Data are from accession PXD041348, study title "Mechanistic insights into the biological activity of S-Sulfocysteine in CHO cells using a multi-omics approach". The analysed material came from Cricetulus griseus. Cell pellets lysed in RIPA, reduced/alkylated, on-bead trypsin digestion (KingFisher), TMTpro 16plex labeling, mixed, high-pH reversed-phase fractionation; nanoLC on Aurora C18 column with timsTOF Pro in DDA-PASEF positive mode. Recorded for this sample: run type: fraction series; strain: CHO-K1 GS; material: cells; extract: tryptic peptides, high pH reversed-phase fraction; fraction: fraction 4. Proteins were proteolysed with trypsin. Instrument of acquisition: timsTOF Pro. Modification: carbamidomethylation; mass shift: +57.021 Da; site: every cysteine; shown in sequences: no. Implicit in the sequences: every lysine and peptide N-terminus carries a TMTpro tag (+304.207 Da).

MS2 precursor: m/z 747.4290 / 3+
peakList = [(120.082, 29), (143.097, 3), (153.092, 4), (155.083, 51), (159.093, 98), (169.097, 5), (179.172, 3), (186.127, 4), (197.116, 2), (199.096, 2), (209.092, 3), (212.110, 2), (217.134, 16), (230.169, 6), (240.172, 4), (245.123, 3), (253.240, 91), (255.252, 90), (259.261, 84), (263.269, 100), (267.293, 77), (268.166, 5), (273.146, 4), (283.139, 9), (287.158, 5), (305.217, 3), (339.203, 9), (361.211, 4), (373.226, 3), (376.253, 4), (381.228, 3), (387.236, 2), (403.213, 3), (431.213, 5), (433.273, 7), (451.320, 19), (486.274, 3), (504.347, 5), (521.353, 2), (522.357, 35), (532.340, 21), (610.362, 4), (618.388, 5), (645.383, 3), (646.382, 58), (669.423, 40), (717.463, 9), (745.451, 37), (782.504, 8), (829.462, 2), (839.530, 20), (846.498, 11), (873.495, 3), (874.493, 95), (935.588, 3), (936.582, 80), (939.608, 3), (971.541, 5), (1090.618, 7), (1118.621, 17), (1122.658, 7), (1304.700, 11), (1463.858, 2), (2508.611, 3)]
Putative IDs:
1) AGVNVEPFWPGLFAK 99%
PTMs: only the fixed ones
Chemical formula: C96[13C]14H164N20[15N]4O25
Precursor error: +0.1 ppm
Matched intensity: 54%
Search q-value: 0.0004
Precursor neutral mass: 2239.265 Da
Specificity: one end was not made by the enzyme
Stretches of unproven order: none
Peak identities:
mz,ion
120.082,immonium F
155.083,internal-PG
159.093,immonium W
268.166,internal-PGL
376.253,b1
433.273,b2
451.320,y1
504.347,a3
522.357,y2
532.340,b3
618.388,a4
646.382,b4
669.423,y3
745.451,b5
782.504,y4
839.530,y5
846.498,a6
874.493,b6
936.582,y6
971.541,b7
1090.618,a8
1118.621,b8
1122.658,y7
1304.700,b9